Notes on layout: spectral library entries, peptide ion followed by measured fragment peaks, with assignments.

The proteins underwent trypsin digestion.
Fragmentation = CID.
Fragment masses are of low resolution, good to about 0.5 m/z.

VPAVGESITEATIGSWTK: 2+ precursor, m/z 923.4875
BEGIN PEAKS
268.25|5 [b3]
339.31|6 [a4]
367.32|7 [b4]
434.29|8 [y3]
454.21|15
521.26|14 [y4]
522.29|6 [y4 isotope]
541.34|6
553.30|11 [b6]
578.32|43 [y5]
579.34|11 [y5 isotope]
622.38|5 [b7-H2O]
636.30|9
640.29|6 [b7]
654.41|5
691.39|24 [y6]
692.32|6 [y6 isotope]
725.50|5 [a8]
735.42|7 [b8-H2O]
737.49|5
753.42|15 [b8]
754.40|4 [b8 isotope]
755.52|6
790.06|6 [y15++]
792.48|31 [y7]
793.44|16 [y7 isotope]
836.45|8 [b9-H2O]
845.38|10 [y8-H2O]
955.55|6 [a10]
965.52|6 [b10-H2O]
983.41|8 [b10]
984.58|6 [b10 isotope]
992.52|32 [y9]
993.50|14 [y9 isotope]
1054.48|11 [b11]
1075.53|9 [y10-H2O]
1076.57|5
1093.54|100 [y10]
1094.53|57 [y10 isotope]
1095.64|11
1137.68|9 [b12-H2O]
1151.62|5
1206.59|23 [y11]
1207.65|18 [y11 isotope]
1208.69|4
1250.65|6 [b13-H2O]
1268.76|6 [b13]
1269.71|5 [b13 isotope]
1276.59|5 [y12-NH3]
1293.68|54 [y12]
1294.75|31 [y12 isotope]
1295.72|7
1307.70|5 [b14-H2O]
1325.82|6 [b14]
1422.74|15 [y13]
1423.73|9 [y13 isotope]
1479.72|64 [y14]
1480.73|43 [y14 isotope]
1481.61|21
1578.79|16 [y15]
1579.79|14 [y15 isotope]
1580.84|7
1649.81|14 [y16]
1650.79|10 [y16 isotope]
END PEAKS
Probability correct: 0.99